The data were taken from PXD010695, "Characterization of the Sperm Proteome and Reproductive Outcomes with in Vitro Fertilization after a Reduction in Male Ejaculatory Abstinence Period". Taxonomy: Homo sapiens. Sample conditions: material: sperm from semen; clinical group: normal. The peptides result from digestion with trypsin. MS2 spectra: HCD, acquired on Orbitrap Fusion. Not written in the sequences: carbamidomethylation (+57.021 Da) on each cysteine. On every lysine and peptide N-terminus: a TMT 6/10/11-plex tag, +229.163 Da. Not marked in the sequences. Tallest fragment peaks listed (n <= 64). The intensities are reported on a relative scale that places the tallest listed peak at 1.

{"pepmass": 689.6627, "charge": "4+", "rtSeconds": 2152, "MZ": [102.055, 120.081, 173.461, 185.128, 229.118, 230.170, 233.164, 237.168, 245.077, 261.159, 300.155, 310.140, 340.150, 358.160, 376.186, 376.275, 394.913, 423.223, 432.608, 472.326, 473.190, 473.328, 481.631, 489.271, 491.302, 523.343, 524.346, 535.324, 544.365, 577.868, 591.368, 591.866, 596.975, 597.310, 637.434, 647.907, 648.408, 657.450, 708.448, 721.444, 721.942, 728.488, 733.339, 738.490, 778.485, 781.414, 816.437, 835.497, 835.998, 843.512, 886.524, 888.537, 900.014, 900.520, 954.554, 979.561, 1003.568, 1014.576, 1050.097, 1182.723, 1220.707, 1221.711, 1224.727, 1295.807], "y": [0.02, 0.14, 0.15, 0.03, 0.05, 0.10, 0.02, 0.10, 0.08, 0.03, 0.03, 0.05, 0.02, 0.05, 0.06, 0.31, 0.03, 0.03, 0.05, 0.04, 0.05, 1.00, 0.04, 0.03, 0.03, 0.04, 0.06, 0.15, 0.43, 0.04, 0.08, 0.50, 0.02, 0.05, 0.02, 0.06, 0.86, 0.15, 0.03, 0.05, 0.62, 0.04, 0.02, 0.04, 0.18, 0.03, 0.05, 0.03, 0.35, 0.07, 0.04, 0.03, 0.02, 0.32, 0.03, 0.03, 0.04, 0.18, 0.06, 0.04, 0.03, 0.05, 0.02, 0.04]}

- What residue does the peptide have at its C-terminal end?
  Lysine, K.

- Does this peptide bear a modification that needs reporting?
  Modifications to report: none.

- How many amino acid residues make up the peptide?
  19 residues in total.

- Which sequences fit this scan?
  EKNAPAIIFIDELDAIAPK
Confidence: 99%

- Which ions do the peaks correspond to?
  376.28	y1
473.33	y2
237.17	y2²⁺
544.37	y3
657.45	y4
728.49	y5
843.51	y6
535.32	b6²⁺
1182.72	b7
591.87	b7²⁺
1295.81	b8
648.41	b8²⁺
721.94	b9²⁺
778.49	b10²⁺
836.00	b11²⁺
900.52	b12²⁺
1014.58	b14²⁺
1050.10	b15²⁺
954.55	y16-H2O²⁺
185.13	int AI
229.12	int ID
233.16	int IF-CO
245.08	int DE
261.16	int IF
300.16	int LDA
340.15	int IDE-H2O
358.16	int IDE
376.19	int FID
473.19	int DELD
489.27	int IFID
102.06	immonium E
120.08	immonium F
230.17	intact tag

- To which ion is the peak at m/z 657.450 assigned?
  m/z 657.450 represents y4, namely the last 4 residues (IAPK), charge 1+.

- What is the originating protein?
  Transitional endoplasmic reticulum ATPase (VCP, P55072), residues 294 to 312.